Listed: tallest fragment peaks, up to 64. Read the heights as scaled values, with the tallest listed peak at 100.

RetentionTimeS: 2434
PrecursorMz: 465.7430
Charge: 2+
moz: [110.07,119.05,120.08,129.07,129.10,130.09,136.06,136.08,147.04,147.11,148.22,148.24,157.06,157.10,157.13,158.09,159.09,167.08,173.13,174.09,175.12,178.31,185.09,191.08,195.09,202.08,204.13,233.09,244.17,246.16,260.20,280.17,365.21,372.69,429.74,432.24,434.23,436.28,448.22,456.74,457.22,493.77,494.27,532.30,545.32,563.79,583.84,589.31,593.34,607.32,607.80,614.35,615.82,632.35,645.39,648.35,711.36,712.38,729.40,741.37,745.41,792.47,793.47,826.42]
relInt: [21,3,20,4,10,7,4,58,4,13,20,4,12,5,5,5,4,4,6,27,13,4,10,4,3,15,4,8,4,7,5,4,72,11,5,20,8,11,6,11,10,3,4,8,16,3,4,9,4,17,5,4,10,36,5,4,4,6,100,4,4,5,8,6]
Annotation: int. SP-CO (157.10), y1-NH3 (158.09), Imm-W (159.09), int. SP-H2O (167.08), a2 (174.09), y1 (175.12), int. SP (185.09), b2 (202.08), y2 (246.16), y6²⁺ (365.21), y3 (432.24), precursor-H2O²⁺ (456.74), y4 (545.32), y5 (632.35), y6-NH3 (712.38), y6 (729.40)
Likeliest peptide: NSPSLWAR
P(correct): 0.99
Calculated monoisotopic mass: 929.4719 Da; Matched intensity: 47%; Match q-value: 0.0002; Residues the ladder does not order: N1-S2

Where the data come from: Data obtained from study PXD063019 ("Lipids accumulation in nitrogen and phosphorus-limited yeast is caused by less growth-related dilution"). Organisms in this study: Yarrowia lipolytica and Rhodotorula toruloides. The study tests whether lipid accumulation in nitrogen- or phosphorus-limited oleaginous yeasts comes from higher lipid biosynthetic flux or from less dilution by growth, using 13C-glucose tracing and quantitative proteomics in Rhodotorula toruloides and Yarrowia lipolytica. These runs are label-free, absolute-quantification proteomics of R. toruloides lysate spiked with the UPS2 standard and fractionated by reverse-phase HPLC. Conditions of this sample: strain: IFO0880; material: cells; method: label-free data-dependent acquisition, Orbitrap Fusion Lumos. The proteins had been digested by trypsin. Fragmentation used: HCD.